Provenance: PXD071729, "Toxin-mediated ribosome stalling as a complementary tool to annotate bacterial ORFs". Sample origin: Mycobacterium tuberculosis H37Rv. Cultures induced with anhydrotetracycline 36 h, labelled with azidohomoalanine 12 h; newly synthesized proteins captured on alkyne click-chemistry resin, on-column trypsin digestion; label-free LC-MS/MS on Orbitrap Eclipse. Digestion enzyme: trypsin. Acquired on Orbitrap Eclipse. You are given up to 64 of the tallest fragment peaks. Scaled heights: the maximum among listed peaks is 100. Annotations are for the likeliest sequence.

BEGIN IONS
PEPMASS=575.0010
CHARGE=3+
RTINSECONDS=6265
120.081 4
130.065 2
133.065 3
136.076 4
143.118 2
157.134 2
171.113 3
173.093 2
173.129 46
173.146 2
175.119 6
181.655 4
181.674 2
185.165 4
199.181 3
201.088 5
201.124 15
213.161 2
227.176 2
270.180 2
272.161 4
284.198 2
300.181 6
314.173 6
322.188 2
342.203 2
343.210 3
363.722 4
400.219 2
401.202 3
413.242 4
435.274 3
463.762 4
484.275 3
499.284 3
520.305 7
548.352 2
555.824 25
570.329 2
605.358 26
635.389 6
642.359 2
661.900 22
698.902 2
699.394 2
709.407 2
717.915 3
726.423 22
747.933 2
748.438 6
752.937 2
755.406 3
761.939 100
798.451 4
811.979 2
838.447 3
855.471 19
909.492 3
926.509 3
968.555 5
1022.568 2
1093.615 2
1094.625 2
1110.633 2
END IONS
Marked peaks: {"y1 +R": 175.119, "y3 +PA": 343.210, "y7^2+": 363.722, "y9 +AE": 926.509, "y9^2+": 463.762, "y10^2+ +I": 520.305, "y11 +A": 1110.633, "y11^2+": 555.824, "y12^2+ +V": 605.358, "y13^2+ +L": 661.900, "y15^2+ +AE": 761.939, "b2 +TV": 201.124, "b3 +A": 272.161, "b4 +E": 401.202, "y7-NH3": 709.407, "y8-NH3": 838.447, "y9-NH3": 909.492, "y10-NH3": 1022.568, "y11-NH3": 1093.615, "y15-H2O^2+": 752.937, "a2": 173.129, "int(AE-CO)": 173.093, "int(LV-CO)": 185.165, "int(AE)": 201.088, "int(LV)": 213.161, "int(LVA)": 284.198, "int(AEL)": 314.173, "int(ELV)": 342.203, "int(VAEL)": 413.242, "y11-NH3 iso1": 1094.625}
ID: TVAELVAIAEGIGRPAR 99%
Modified residues: none
Monoisotopic mass: 1721.9788 Da
Matched intensity: 70%
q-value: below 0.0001
Precursor neutral mass: 1721.981 Da
Order not shown by the fragments: T1-V2, A9-E10, G11-R14, P15-A16
Probably mixed in: VAVTGAAGQIGYSLLFR, 3+, precursor 574.99. Ions: b2 171.113, b3 270.180, y2 322.188, y3 435.274, b6 499.284, y4 548.352, b7 570.329, y5 635.389, b9 755.406, y6 798.451, y7 855.471, y8 968.555